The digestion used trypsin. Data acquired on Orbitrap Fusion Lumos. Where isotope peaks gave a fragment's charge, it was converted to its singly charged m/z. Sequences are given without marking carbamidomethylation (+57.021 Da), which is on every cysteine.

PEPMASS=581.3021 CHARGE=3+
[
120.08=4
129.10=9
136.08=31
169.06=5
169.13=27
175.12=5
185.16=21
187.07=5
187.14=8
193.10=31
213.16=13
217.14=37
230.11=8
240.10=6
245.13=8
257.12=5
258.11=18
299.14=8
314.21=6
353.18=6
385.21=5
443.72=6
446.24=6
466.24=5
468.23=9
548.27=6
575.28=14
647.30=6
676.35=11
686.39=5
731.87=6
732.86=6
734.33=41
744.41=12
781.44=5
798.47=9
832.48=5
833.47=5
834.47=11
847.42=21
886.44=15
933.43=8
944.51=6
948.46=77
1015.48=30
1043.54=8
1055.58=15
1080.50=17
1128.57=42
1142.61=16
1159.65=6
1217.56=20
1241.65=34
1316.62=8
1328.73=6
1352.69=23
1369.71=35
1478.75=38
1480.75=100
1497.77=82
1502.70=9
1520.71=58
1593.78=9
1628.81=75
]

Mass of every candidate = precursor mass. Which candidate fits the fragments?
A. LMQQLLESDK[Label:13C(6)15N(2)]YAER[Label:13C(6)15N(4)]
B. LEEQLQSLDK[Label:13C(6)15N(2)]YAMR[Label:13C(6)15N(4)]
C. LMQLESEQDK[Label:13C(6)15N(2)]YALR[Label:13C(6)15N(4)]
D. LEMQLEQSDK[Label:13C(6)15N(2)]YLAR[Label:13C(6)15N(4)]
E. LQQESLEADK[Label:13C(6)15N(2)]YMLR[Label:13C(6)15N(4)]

It's A: LMQQLLESDK[Label:13C(6)15N(2)]YAER[Label:13C(6)15N(4)]. The matched b and y ions number 11 for A, 2 for B, 4 for C, 1 for D and 2 for E.

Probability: 0.99
Assignments: y_3 = 385.21; y_4 = 548.27; y_7 = 886.44; y_7 2+ = 443.72; y_8 = 1015.48; y_9 = 1128.57; y_10 = 1241.65; y_11 = 1369.71; y_12 = 1497.77; y_13 = 1628.81; b_2 = 245.13; y_11-NH3 = 1352.69; y_11-H2O 2+ = 676.35; y_12-NH3 = 1480.75; a_2 = 217.14; int(QQ) = 257.12; imm(Y) = 136.08